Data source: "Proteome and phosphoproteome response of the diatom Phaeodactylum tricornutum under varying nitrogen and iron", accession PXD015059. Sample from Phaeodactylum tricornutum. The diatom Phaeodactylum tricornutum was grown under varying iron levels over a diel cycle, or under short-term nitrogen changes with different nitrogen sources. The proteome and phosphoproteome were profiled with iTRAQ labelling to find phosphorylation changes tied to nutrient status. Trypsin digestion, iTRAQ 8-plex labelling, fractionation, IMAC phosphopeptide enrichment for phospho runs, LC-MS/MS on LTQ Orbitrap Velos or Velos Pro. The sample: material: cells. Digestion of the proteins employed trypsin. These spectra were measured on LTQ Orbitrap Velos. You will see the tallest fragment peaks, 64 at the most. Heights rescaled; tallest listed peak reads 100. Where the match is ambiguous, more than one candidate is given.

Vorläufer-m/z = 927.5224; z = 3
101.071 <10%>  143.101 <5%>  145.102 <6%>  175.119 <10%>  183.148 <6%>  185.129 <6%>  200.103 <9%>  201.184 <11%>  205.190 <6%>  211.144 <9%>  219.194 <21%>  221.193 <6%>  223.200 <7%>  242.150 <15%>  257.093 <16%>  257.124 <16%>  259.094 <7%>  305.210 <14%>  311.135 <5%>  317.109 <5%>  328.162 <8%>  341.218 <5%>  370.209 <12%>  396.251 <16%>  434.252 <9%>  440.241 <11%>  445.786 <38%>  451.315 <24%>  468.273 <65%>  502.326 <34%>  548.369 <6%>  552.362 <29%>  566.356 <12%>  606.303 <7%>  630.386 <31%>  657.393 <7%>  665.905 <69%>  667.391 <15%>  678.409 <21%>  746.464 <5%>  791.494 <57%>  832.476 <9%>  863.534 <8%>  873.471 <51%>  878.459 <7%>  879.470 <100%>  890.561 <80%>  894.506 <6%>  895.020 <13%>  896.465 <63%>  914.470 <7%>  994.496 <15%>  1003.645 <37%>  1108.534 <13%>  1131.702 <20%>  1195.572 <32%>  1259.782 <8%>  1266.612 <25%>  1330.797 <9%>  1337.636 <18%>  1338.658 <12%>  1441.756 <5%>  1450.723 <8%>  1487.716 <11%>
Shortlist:
  (+304.21)-YPLIVLQQALAASNDPDDTK(+304.21), probability 90%
Chemical formula: C110[13C]14H202N30[15N]2O39 | Theoretical neutral mass: 2779.5217 Da | Bonds covered: 16 of 19 | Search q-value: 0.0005 | Source protein: Helicase ATP-binding domain-containing protein (PTTT1_LOCUS40659, A0A8J9X5G1) | Taxon: Phaeodactylum tricornutum | Observed mass: 2779.545 Da | Stretches of unproven order: P2-L3, Q8-A9, P16-D17
Fragment annotation: 879.47 y5, 890.56 b5, 468.27 b1, 791.49 b4, 1003.65 b6, 1195.57 y8, 552.36 y2, 1266.61 y9, 451.32 y1, 678.41 b3, 1131.70 b7, 1337.64 y10, 257.12 internal QQ, 242.15 internal LQ, 667.39 y3, 994.50 y6, 305.21 tag ion, 1108.53 y7, 370.21 internal LQQ, 440.24 y5++, 101.07 imm. Q, 200.10 internal QA, 211.14 internal PL, 1330.80 b9, 328.16 internal QQA, 1450.72 y11, 185.13 internal AL, 183.15 internal PL-CO, 341.22 internal VLQ, 317.11 internal SND